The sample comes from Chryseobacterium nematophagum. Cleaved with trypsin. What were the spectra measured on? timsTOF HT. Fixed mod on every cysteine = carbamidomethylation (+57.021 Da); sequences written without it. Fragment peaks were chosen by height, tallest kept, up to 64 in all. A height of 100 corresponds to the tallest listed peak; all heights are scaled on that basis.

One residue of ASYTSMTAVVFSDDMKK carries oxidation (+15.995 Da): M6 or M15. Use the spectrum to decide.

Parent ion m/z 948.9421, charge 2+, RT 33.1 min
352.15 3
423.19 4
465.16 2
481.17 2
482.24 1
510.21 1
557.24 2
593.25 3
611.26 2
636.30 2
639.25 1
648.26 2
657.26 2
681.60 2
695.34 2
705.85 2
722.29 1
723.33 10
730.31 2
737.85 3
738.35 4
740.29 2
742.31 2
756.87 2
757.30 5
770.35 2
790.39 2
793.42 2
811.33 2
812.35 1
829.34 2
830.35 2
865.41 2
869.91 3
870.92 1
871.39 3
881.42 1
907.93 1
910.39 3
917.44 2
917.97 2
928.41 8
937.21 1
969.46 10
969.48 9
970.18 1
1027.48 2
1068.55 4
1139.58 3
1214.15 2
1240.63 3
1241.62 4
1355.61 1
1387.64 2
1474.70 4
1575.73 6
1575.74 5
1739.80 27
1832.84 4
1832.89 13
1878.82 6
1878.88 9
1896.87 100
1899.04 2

Modification at M6 explains y(6) at 723.33, b(9) at 928.41 and y(8) at 969.48; modification at M15 does not. Result: site M6, ASYTSM[Oxidation]TAVVFSDDMKK.

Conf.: 0.99
Peak annotations: b(4) 423.19, int(FSDD) 465.16, b(5) 510.21, y(5) 636.30, b(6)-H2O 639.25, b(6) 657.26, y(6) 723.33, y(13)(2+) 737.85, y(13)(2+) 13C 738.35, b(7)-H2O 740.29, b(8)-H2O 811.33, b(8) 829.34, y(15)(2+) 869.91, b(9)-H2O 910.39, b(9) 928.41, y(8) 969.48, b(10) 1027.48, y(9) 1068.55, y(10) 1139.58, y(11) 1240.63, y(12) 1387.64, y(13) 1474.70, y(14) 1575.74, precursor 1896.87